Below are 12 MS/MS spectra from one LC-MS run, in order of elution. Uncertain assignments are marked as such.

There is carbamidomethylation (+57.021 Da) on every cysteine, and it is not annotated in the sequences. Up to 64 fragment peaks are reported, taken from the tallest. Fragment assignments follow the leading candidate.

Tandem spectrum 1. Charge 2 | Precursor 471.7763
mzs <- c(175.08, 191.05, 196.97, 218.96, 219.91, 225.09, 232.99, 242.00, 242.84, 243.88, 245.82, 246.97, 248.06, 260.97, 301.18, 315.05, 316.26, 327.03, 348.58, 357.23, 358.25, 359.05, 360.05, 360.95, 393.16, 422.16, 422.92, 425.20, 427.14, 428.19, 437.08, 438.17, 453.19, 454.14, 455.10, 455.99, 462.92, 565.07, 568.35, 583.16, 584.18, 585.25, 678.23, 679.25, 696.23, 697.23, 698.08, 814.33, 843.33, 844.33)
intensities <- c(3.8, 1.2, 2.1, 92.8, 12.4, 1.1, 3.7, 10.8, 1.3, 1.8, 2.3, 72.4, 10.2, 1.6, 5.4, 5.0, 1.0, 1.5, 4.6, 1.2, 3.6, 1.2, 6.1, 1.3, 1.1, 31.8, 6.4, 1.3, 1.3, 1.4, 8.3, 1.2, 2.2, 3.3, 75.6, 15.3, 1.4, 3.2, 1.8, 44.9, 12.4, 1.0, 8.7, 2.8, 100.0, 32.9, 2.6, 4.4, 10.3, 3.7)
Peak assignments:
- a2, 218.96
- b2, 246.97
- y3, 301.18
- y7++, 348.58
- b3, 360.05
- b3 iso1, 360.95
- y8++, 422.16
- y5-H2O, 437.08
- y5-H2O iso1, 438.17
- y5, 455.10
- y5 iso1, 455.99
- y6, 583.16
- y6 iso1, 584.18
- y7-H2O, 678.23
- y7, 696.23
- y7 iso1, 697.23
- y8, 843.33
- y8 iso1, 844.33
Peptide: VFIKPGN(-17.03)GK [likely, 70%]

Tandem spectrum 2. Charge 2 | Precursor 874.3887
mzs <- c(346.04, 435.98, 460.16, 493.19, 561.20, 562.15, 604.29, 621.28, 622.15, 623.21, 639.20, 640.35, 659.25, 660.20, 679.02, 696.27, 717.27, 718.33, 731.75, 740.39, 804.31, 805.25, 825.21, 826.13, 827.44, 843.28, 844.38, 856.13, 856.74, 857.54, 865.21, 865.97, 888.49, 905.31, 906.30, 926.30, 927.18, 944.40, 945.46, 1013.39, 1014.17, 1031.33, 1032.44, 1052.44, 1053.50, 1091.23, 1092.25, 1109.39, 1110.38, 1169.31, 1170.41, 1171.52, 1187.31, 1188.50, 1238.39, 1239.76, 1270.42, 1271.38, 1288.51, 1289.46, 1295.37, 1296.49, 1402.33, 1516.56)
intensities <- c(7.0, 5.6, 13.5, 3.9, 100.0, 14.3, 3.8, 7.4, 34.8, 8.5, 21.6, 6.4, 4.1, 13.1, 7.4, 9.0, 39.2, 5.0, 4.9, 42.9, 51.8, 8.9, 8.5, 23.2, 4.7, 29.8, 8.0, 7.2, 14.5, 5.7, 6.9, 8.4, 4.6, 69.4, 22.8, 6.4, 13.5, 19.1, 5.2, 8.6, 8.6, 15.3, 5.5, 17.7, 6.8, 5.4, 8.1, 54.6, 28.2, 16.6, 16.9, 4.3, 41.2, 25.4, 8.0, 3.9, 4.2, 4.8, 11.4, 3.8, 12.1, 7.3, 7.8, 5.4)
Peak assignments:
- y3, 346.04
- b5-NH3, 435.98
- y4, 460.16
- b6-NH3, 493.19
- y5, 561.20
- y5 iso1, 562.15
- b7-H2O, 621.28
- b7-NH3, 622.15
- b7-NH3 iso1, 623.21
- b7, 639.20
- b7 iso1, 640.35
- y6, 660.20
- b8-NH3, 679.02
- b8, 696.27
- y7, 717.27
- y7 iso1, 718.33
- y15++, 740.39
- y8, 804.31
- y8 iso1, 805.25
- b9-H2O, 825.21
- b9-NH3, 826.13
- b9, 843.28
- b9 iso1, 844.38
- p-H2O++, 865.21
- y9, 905.31
- y9 iso1, 906.30
- b10-H2O, 926.30
- b10-NH3, 927.18
- b10, 944.40
- b10 iso1, 945.46
- b11-H2O, 1013.39
- b11, 1031.33
- b11 iso1, 1032.44
- y10, 1052.44
- y10 iso1, 1053.50
- y11, 1109.39
- y11 iso1, 1110.38
- b13-NH3, 1170.41
- b13-NH3 iso1, 1171.52
- b13, 1187.31
- b13 iso1, 1188.50
- y12, 1238.39
- b14-H2O, 1270.42
- b14-NH3, 1271.38
- b14, 1288.51
- b14 iso1, 1289.46
- y13, 1295.37
- y13 iso1, 1296.49
- b16, 1516.56
Peptide: NGN(-17.03)PSGEGFTSGVTNNGR [toss-up, 50%]; alternatively N(-17.03)GNPSGEGFTSGVTNNGR [long shot, 25%]

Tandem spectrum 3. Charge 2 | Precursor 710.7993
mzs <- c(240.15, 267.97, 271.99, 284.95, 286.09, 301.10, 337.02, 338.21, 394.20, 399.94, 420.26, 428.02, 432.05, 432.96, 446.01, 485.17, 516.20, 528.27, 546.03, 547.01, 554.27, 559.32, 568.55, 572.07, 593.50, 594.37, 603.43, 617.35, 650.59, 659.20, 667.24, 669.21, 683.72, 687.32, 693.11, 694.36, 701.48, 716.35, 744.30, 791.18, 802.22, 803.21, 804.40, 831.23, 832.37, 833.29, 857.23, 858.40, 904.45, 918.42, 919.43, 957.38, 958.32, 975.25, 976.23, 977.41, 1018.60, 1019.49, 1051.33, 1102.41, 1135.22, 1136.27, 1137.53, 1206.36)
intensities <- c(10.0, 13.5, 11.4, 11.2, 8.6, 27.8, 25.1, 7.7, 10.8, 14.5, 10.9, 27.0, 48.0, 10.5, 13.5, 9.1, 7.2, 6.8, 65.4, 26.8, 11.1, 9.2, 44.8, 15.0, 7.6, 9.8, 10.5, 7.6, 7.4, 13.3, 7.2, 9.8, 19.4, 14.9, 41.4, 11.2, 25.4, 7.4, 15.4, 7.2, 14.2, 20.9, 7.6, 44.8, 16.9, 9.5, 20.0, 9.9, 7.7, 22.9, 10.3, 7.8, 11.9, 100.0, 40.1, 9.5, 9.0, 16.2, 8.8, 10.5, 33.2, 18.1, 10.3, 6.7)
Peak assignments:
- b3-H2O, 267.97
- y3, 301.10
- b4-H2O, 428.02
- y4, 432.05
- y4 iso1, 432.96
- b4, 446.01
- b5-H2O, 485.17
- y5-H2O, 528.27
- y5, 546.03
- y5 iso1, 547.01
- y11++, 568.55
- b6-H2O, 572.07
- y6, 659.20
- p-H2O++, 701.48
- y7, 716.35
- y8, 831.23
- y8 iso1, 832.37
- b9-H2O, 857.23
- b9-H2O iso1, 858.40
- y9, 918.42
- y9 iso1, 919.43
- y10-H2O, 957.38
- y10-NH3, 958.32
- y10, 975.25
- y10 iso1, 976.23
- b11-H2O, 1102.41
- y11, 1135.22
- y11 iso1, 1136.27
Peptide: EGVCGSDGLNMN(-17.03)GK [likely, 70%]

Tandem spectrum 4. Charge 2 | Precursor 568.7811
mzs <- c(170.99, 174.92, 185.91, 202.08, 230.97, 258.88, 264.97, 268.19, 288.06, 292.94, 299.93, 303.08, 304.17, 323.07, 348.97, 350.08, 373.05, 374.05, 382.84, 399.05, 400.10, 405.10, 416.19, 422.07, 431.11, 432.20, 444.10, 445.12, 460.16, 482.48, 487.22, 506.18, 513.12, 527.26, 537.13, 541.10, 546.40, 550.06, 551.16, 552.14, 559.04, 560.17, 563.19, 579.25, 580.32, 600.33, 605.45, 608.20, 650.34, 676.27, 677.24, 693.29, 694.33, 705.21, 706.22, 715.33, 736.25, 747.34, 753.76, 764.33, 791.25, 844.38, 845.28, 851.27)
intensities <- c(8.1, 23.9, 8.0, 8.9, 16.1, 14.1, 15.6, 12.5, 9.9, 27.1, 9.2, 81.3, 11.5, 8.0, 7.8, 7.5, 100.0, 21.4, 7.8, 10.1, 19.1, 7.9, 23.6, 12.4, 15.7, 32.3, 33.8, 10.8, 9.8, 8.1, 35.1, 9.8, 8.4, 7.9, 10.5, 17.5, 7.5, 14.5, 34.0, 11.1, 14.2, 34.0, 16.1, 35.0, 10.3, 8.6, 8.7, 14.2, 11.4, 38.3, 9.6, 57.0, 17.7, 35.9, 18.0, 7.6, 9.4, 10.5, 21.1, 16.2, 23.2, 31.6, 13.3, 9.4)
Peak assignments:
- y1, 174.92
- y2, 303.08
- b3, 373.05
- b3 iso1, 374.05
- y6++, 382.84
- y7++, 431.11
- y3, 432.20
- b4, 444.10
- b4 iso1, 445.12
- b5-NH3, 541.10
- p-H2O++, 560.17
- y4, 579.25
- y4 iso1, 580.32
- y5-NH3, 676.27
- y5-NH3 iso1, 677.24
- y5, 693.29
- y5 iso1, 694.33
- b6, 705.21
- b6 iso1, 706.22
- y6-NH3, 747.34
- y6, 764.33
Peptide: QFN(-17.03)ANFEKR [likely, 65%]; alternatively QFNAN(-17.03)FEKR [long shot, 5%]

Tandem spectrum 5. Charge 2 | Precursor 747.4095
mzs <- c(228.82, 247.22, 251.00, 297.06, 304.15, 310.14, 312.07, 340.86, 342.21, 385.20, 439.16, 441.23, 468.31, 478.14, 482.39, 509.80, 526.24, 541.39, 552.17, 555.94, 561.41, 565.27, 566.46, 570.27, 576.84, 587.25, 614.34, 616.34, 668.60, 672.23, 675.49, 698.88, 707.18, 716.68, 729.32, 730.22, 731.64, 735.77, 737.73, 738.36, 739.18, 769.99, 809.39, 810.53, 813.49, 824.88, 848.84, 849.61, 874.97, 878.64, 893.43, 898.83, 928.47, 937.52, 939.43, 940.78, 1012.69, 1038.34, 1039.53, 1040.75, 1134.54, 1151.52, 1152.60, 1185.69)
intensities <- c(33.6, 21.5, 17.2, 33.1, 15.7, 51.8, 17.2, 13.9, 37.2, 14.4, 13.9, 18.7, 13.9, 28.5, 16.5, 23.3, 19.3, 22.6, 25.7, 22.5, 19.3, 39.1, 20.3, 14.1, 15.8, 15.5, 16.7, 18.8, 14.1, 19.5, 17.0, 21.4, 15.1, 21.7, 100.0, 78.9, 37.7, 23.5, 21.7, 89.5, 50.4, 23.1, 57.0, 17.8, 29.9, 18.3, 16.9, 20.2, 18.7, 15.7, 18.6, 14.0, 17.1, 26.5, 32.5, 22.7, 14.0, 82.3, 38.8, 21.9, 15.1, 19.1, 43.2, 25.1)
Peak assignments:
- y2, 310.14
- b4, 342.21
- y5, 565.27
- p-H2O++, 738.36
- y7, 809.39
- y7 iso1, 810.53
- b8, 813.49
- b9, 928.47
- y8, 937.52
- y9, 1038.34
- y9 iso1, 1039.53
- y10-NH3, 1134.54
- y10, 1151.52
Peptide: NGGLITKEDLAAYK at M+1 [near certain, 99%]
Mods: none
Chemical formula: C66H109N17O22
Matched intensity: 30%

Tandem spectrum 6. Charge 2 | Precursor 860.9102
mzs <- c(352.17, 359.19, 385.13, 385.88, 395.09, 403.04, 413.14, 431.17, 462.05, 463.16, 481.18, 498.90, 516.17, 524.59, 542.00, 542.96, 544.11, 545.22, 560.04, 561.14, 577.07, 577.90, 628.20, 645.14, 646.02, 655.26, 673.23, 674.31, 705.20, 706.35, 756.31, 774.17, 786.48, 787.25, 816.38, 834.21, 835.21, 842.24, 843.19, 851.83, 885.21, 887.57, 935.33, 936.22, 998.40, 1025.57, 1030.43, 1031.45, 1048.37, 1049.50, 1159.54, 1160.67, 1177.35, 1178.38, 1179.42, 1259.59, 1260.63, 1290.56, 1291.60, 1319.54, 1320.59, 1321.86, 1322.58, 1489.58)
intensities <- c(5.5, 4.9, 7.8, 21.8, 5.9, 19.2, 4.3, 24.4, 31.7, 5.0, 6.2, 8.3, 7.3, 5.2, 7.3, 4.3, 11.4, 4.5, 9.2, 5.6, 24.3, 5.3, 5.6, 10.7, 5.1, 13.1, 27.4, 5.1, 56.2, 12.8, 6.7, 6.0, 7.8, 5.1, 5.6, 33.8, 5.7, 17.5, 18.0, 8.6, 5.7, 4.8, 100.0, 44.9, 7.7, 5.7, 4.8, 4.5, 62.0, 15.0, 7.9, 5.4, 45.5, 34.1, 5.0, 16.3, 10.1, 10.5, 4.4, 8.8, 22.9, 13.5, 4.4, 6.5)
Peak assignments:
- a4, 403.04
- b4-H2O, 413.14
- b4, 431.17
- y4, 462.05
- y4 iso1, 463.16
- y9++, 524.59
- b5, 544.11
- b5 iso1, 545.22
- y5-NH3, 560.04
- y5, 577.07
- y5 iso1, 577.90
- a6, 645.14
- b6-H2O, 655.26
- b6, 673.23
- b6 iso1, 674.31
- y6, 705.20
- y6 iso1, 706.35
- y7-H2O, 816.38
- y7, 834.21
- y7 iso1, 835.21
- p-H2O++, 851.83
- y8, 935.33
- y8 iso1, 936.22
- b9-H2O, 998.40
- y9-H2O, 1030.43
- y9, 1048.37
- y9 iso1, 1049.50
- y10-H2O, 1159.54
- y10-H2O iso1, 1160.67
- y10, 1177.35
- y10 iso1, 1178.38
- b11, 1259.59
- b11 iso1, 1260.63
- y11, 1290.56
- y11 iso1, 1291.60
- b13, 1489.58
Peptide: N(-17.03)GEFIEITEKDTEGR [likely, 70%]

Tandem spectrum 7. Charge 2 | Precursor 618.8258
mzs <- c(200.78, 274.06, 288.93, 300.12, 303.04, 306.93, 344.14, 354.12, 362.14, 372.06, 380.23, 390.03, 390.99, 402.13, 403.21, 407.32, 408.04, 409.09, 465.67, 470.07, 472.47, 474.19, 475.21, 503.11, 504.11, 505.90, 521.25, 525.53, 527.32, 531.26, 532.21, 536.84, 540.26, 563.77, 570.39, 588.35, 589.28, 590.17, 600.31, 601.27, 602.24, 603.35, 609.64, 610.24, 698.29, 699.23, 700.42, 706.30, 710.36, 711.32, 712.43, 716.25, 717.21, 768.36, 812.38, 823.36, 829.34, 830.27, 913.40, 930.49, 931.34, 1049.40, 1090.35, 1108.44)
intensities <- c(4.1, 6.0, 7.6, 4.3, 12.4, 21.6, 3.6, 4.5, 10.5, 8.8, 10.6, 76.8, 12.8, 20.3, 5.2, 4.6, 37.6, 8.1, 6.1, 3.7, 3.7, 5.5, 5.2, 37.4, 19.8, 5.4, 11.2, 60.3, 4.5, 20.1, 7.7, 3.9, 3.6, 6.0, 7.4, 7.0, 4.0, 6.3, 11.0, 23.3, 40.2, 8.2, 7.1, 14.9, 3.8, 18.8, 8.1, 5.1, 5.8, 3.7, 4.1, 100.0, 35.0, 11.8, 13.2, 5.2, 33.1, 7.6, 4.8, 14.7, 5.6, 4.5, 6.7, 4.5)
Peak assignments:
- b2-H2O, 288.93
- y2, 303.04
- b2, 306.93
- b3-H2O, 390.03
- b3-H2O iso1, 390.99
- y3, 402.13
- y3 iso1, 403.21
- b3, 408.04
- b3 iso1, 409.09
- y8++, 465.67
- b4-H2O, 503.11
- b4, 521.25
- y4, 531.26
- y4 iso1, 532.21
- y5, 602.24
- y5 iso1, 603.35
- y6-H2O, 698.29
- y6-NH3, 699.23
- y6-NH3 iso1, 700.42
- b6, 706.30
- y6, 716.25
- y6 iso1, 717.21
- y7-NH3, 812.38
- y7, 829.34
- y7 iso1, 830.27
- y8-NH3, 913.40
- y8, 930.49
- y8 iso1, 931.34
- b9, 1090.35
Peptide: (+27.99)-MFTINAEVRK [very likely, 90%]
Mods: formylation on the N-terminus
Chemical formula: C54H89N15O16S
Matched intensity: 66%

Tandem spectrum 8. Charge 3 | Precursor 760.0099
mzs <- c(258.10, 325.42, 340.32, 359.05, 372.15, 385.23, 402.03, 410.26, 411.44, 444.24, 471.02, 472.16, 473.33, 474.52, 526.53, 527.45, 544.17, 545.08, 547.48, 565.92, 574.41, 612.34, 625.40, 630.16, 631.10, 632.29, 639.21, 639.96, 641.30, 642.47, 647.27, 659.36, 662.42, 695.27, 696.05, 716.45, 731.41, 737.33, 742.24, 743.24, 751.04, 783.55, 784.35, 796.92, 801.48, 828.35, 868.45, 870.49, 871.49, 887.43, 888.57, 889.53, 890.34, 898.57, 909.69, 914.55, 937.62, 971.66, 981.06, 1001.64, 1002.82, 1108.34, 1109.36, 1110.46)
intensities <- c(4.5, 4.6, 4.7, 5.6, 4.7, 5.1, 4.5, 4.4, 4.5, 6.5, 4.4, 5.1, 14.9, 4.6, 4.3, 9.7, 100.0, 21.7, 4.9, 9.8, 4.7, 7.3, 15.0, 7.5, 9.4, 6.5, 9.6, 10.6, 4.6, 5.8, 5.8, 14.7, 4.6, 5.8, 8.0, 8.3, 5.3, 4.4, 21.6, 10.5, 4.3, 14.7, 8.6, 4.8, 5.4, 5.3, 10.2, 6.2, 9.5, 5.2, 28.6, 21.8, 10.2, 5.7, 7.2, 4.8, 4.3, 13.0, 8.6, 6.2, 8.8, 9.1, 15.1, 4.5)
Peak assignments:
- b3, 258.10
- b4, 372.15
- y3-NH3, 385.23
- y4, 473.33
- y4 iso1, 474.52
- y5, 544.17
- y5 iso1, 545.08
- b10++ or y10-H2O++, 565.92
- b11++, 639.21
- y6-H2O, 641.30
- y6, 659.36
- b12++, 696.05
- y8-NH3, 871.49
- b8, 887.43
- y8, 888.57
- y9, 1001.64
Peptide: SGLNAENYENFIQTDAAINR and a calcium ion in place of two protons (+37.947 Da), position not fixed by the fragments [very likely, 90%]

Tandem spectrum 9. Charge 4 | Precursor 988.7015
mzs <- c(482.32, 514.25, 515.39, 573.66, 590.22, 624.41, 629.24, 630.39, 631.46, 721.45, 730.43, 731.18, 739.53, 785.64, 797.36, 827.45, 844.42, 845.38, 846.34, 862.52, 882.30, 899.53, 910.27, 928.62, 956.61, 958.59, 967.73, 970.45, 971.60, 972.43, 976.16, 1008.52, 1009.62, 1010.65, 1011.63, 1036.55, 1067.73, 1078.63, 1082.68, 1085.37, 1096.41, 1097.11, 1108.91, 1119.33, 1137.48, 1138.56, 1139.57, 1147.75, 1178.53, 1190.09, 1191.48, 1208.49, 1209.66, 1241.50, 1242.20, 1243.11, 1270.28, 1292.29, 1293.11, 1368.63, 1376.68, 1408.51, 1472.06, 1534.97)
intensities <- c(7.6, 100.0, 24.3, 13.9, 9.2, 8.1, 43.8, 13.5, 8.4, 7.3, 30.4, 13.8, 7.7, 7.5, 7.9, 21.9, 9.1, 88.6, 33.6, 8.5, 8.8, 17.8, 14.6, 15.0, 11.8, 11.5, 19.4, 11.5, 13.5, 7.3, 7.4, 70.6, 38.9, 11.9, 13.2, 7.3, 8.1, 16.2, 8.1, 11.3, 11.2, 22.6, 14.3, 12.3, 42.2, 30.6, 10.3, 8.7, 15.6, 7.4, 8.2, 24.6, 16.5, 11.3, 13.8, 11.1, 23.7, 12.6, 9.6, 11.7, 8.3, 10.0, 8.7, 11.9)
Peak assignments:
- y5, 514.25
- y5 iso1, 515.39
- y6, 629.24
- y6 iso1, 630.39
- y7, 730.43
- b22+++, 785.64
- y8, 845.38
- y8 iso1, 846.34
- y9, 1008.52
- y9 iso1, 1009.62
- b20++, 1067.73
- y10, 1137.48
- y10 iso1, 1138.56
- b11-NH3, 1178.53
- y11-NH3, 1191.48
- y11, 1208.49
- y11 iso1, 1209.66
- b23++, 1241.50
- b24++, 1292.29
- y12, 1368.63
- b27++, 1472.06
Peptide: DGKAETYFVALDDTGHVINSGYQTCAEYDTDPQAAK at M+1 [very likely, 85%]
Mods: only the fixed ones
Chemical formula: C170H252N44O63S
Matched intensity: 56%

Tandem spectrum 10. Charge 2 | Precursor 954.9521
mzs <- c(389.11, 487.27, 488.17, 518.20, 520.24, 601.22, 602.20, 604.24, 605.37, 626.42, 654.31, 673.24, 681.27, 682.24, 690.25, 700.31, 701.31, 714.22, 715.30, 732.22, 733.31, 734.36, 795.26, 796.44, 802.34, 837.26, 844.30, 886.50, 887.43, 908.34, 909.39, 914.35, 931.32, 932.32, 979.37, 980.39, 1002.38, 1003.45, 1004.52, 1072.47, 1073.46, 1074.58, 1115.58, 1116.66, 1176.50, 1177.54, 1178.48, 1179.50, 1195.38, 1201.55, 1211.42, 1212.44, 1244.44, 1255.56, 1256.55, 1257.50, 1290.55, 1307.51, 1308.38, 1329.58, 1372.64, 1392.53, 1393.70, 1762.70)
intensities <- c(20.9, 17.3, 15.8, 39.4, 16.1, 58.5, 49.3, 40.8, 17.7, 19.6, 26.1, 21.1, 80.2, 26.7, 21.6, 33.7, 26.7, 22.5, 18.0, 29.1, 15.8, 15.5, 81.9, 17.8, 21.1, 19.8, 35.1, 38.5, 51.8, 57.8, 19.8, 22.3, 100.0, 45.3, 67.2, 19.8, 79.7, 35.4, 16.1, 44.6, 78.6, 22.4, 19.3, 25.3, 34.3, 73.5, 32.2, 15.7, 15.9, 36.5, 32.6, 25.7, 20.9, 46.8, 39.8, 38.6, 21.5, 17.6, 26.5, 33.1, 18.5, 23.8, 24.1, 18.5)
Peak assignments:
- y4, 487.27
- y5 or y10++, 601.22
- b6-H2O, 690.25
- y6, 700.31
- y13++, 795.26
- b7, 837.26
- y7, 886.50
- y9, 1072.47
- y10, 1201.55
- b11, 1308.38
- y11, 1329.58
- b15, 1762.70
Peptide: MTSEMQQ(+0.98)GEWVNNLLK [toss-up, 40%]; alternatively MTSEMQQGEWVN(+0.98)NLLK [long shot, 30%]; alternatively MTSEMQQGEWVNN(+0.98)LLK [long shot, 25%]

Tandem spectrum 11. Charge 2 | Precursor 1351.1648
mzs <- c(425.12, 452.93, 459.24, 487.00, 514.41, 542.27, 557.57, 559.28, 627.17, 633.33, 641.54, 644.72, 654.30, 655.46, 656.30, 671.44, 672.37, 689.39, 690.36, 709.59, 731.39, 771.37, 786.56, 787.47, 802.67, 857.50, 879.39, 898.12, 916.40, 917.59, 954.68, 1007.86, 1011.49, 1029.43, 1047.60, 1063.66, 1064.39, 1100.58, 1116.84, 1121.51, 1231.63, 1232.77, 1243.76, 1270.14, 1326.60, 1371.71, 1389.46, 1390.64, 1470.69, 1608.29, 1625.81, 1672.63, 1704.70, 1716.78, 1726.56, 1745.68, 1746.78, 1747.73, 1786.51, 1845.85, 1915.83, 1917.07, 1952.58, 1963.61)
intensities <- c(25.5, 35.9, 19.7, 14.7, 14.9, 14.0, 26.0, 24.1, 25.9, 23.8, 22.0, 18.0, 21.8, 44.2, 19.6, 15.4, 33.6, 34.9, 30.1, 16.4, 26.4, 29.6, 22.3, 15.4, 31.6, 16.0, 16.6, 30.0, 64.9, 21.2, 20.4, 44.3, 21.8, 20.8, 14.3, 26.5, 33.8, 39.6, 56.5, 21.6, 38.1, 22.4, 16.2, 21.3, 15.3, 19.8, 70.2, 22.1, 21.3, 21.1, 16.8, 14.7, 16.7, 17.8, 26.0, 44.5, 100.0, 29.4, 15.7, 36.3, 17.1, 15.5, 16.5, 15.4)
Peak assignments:
- b4-H2O, 487.00
- b5-NH3, 559.28
- b6-H2O, 671.44
- b6-NH3, 672.37
- b6, 689.39
- y7, 731.39
- b7, 786.56
- y8, 802.67
- b8, 857.50
- y9, 916.40
- y9 iso1, 917.59
- y10-H2O, 1011.49
- y10, 1029.43
- y21++, 1063.66
- y11, 1116.84
- y12, 1231.63
- y12 iso1, 1232.77
- y14-H2O, 1371.71
- y14, 1389.46
- y14 iso1, 1390.64
- b14, 1470.69
- b16, 1672.63
- y17, 1745.68
- y19, 1915.83
Peptide: ENNFALPAVN(-17.03)CVGTDSINAVLETAAK [toss-up, 40%]

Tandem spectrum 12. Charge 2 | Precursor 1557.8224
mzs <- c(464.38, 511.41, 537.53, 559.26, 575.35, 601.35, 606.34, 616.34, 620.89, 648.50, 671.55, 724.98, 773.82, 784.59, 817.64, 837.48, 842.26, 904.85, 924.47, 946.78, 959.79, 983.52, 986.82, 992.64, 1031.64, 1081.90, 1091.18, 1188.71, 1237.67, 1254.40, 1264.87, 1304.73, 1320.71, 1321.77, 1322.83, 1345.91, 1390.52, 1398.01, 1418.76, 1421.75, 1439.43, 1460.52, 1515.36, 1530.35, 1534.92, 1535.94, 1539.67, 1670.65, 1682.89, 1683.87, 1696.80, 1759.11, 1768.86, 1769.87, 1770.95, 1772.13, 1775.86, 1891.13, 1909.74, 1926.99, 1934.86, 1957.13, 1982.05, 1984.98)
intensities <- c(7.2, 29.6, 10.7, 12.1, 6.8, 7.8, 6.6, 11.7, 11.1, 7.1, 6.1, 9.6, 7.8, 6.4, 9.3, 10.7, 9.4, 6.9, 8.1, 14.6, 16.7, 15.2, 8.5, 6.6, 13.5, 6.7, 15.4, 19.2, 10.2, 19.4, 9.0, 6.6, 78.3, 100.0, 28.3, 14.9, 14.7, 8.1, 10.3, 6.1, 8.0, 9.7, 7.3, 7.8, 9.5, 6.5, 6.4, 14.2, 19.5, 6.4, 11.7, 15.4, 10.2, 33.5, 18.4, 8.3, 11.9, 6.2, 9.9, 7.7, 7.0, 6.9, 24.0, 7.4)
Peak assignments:
- y5, 511.41
- y9, 924.47
- y13, 1320.71
- b14, 1345.91
- y15, 1534.92
- y15 iso1, 1535.94
- y17, 1768.86
- b18-H2O, 1775.86
- b19, 1891.13
- y20, 1982.05
Peptide: VEMGSLTTLLSGGVSFDVPEGLDLGQPVAPK at M+1 [likely, 65%]

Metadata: Source species: Escherichia coli. The study compares the proteome of Escherichia coli in exponential growth in LB with cells that were suddenly shifted to carbon-free M9 salts for 4 hours. Each condition has two biological replicates, analysed label-free. Experimental condition: material: cells. Digestion of the proteins employed trypsin. Mass spectrometer LTQ Orbitrap Elite, fragmentation CID. Low-resolution MS/MS; allow 0.5 m/z on fragment masses.